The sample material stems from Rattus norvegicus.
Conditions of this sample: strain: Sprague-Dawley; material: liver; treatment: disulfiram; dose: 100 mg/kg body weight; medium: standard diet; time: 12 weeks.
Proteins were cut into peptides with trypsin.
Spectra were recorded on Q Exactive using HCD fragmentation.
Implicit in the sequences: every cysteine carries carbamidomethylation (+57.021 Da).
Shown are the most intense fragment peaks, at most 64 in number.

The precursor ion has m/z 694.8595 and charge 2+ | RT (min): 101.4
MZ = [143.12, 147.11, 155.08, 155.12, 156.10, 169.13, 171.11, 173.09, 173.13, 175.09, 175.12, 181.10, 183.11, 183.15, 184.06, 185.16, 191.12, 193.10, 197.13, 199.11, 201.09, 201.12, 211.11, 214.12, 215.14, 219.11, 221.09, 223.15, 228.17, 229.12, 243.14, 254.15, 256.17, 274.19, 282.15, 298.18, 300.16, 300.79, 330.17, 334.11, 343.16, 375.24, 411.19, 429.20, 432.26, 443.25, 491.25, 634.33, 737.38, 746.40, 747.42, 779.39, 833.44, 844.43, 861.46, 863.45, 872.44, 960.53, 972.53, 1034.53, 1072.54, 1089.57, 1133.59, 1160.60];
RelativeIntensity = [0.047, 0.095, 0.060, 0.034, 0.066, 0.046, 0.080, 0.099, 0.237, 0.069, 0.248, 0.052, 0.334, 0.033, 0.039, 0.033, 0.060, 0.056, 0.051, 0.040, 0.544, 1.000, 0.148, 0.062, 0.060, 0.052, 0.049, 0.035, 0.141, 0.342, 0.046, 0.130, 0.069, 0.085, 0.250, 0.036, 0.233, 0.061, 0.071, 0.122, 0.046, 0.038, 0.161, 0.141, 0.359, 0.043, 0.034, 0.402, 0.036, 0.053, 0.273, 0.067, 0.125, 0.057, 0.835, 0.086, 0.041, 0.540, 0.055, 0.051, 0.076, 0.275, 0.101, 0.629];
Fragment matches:
a2	201.12
y7	861.46
y10	1160.60
int AE	201.09
y8	960.53
y5	634.33
y4	432.26
b2	229.12
y9	1089.57
y6	747.42
b3-H2O	282.15
y1	175.12
b3	300.16
b4-H2O	411.19
b2-H2O	211.11
b4	429.20
int AE-CO	173.09
y2	274.19
int VA	171.11
y9-NH3	1072.54
int VN	214.12
y7-NH3	844.43
int VA-CO	143.12
int EVN	343.16
y3	375.24
b7-H2O	737.38
Proposed peptide: EVAEVNLW(ox)GTVR
How sure: probable
Close rivals: -
Elemental formula: C61H97N17O20; Monoisotopic mass: 1387.7096 Da; Mass error: -3.7 ppm; Share of listed intensity explained: 71%; Backbone bonds with an ion: 10 of 11; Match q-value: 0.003; Taxon: Rattus norvegicus; Precursor neutral mass: 1387.704 Da; Residues the ladder does not order: E1-V2